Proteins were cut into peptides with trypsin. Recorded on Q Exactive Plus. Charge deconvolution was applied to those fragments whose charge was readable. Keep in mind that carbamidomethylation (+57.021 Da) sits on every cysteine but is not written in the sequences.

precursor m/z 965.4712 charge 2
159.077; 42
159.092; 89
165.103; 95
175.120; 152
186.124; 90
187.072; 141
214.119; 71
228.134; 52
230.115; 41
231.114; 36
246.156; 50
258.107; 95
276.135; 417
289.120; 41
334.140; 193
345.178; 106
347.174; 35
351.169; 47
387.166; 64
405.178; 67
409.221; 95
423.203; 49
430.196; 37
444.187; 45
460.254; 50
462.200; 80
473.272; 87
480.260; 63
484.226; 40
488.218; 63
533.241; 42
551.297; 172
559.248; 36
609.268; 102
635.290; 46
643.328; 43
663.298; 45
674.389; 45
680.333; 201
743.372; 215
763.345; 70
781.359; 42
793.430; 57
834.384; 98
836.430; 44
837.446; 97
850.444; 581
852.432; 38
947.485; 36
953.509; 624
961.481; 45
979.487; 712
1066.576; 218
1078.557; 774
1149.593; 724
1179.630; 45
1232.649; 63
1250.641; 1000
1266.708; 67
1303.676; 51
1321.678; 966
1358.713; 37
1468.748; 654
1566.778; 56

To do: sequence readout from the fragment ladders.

From precursor m/z 965.4712 and charge 2+, the neutral mass comes to 1928.928 Da.

y ions: C-terminus first, starting mass water plus a proton (19.018):
y1 175.120: +156.102 = R
y2 246.156: +71.036 = A
y3 409.221: +163.065 = Y
y4 480.260: +71.039 = A
y5 551.297: +71.037 = A
y6 680.333: +129.036 = E
y7 793.430: +113.097 = L/I
y8 850.444: +57.014 = G
y9 979.487: +129.043 = E
y10 1078.557: +99.070 = V
y11 1149.593: +71.036 = A
y13 1321.678: +172.085 = perhaps A + T (order unknown)
y14 1468.748: +147.070 = F
From the final y ion to the whole peptide (MH+): 461.19 = unidentified residues

b-ion series, N-terminus onward, starting at 1.007 (a proton):
b? 187.072: +186.065 = perhaps W, or A + D, or E + G (order unknown)
b? 334.140: +147.068 = F
b? 462.200: +128.060 = Q
b? 609.268: +147.068 = F
b? 781.359: +172.091 = perhaps A + T (order unknown)

That gives (186.065 Da)FQF(172.091 Da)AVEGLEAAYAR; these steps do not settle the rest. Leu and Ile weigh the same, so both are written L.

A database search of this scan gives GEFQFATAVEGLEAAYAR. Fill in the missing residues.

GE accounts for the 186.065 gap (calc. 186.064).
AT accounts for the 172.091 gap (calc. 172.085).
Its calculated mass is 1928.927 Da, and the precursor gives 1928.928.

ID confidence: near certain, 99%
Fragment annotation:
a2: 159.077
y1: 175.120
b2: 187.072
y2: 246.156
int FQ: 276.135
b3: 334.140
int QFA: 347.174
int EFQ-H2O: 387.166
int EFQ: 405.178
y3: 409.221
int FQF: 423.203
b4-H2O: 444.187
b4: 462.200
y4: 480.260
y5: 551.297
b5: 609.268
y6: 680.333
b7-H2O: 763.345
b7: 781.359
y7: 793.430
b8-H2O: 834.384
y8: 850.444
y9-H2O: 961.481
y9: 979.487
y10: 1078.557
y11: 1149.593
y13-H2O: 1303.676
y13: 1321.678
y14: 1468.748